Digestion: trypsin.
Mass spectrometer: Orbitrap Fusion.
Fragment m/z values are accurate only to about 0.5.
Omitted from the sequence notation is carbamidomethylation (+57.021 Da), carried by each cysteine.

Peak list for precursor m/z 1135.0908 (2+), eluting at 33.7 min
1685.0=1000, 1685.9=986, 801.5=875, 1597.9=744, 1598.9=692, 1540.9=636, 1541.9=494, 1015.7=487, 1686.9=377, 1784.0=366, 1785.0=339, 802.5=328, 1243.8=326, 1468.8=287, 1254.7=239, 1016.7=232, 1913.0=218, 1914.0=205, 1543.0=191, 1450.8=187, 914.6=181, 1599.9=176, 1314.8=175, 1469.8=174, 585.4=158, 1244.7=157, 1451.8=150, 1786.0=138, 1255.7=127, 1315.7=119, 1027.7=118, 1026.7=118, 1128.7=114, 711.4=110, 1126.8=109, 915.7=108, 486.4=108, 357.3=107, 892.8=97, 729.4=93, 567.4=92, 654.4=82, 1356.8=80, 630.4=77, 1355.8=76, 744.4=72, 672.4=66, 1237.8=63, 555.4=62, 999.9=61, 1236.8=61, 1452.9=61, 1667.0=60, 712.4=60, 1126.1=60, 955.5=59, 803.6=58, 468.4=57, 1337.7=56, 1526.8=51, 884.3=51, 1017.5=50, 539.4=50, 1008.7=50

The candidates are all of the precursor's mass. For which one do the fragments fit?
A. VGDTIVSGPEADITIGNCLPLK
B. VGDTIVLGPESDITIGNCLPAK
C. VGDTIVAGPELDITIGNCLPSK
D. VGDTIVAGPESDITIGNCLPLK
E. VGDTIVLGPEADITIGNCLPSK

VGDTIVSGPEADITIGNCLPLK, labeled A. In terms of matched b and y ions, the counts are 25 for A, 6 for B, 6 for C, 19 for D and 6 for E.

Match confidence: 99%
Assigned peaks:
mz,ion
357.3,y(3)
630.4,y(5)
744.4,y(6)
801.5,y(7)
914.6,y(8)
1015.7,y(9)
1128.7,y(10)
1243.8,y(11)
1314.8,y(12)
1540.9,y(14)
1597.9,y(15)
1685.0,y(16)
1784.0,y(17)
892.8,y(17)²⁺
999.9,y(19)²⁺
486.4,b(5)
585.4,b(6)
672.4,b(7)
729.4,b(8)
955.5,b(10)
1026.7,b(11)
1254.7,b(13)
1355.8,b(14)
1468.8,b(15)
1913.0,b(19)
1667.0,y(16)-H2O
468.4,b(5)-H2O
567.4,b(6)-H2O
654.4,b(7)-H2O
711.4,b(8)-H2O
1008.7,b(11)-H2O
1236.8,b(13)-H2O
1237.8,b(13)-NH3
1337.7,b(14)-H2O
1450.8,b(15)-H2O
1126.1,parent-H2O²⁺
712.4,b(8)-H2O iso1
802.5,y(7) iso1
915.7,y(8) iso1
1016.7,y(9) iso1
1244.7,y(11) iso1
1255.7,b(13) iso1
1315.7,y(12) iso1
1356.8,b(14) iso1
1451.8,b(15)-H2O iso1
1469.8,b(15) iso1
1541.9,y(14) iso1
1598.9,y(15) iso1
1685.9,y(16) iso1
1785.0,y(17) iso1
1914.0,b(19) iso1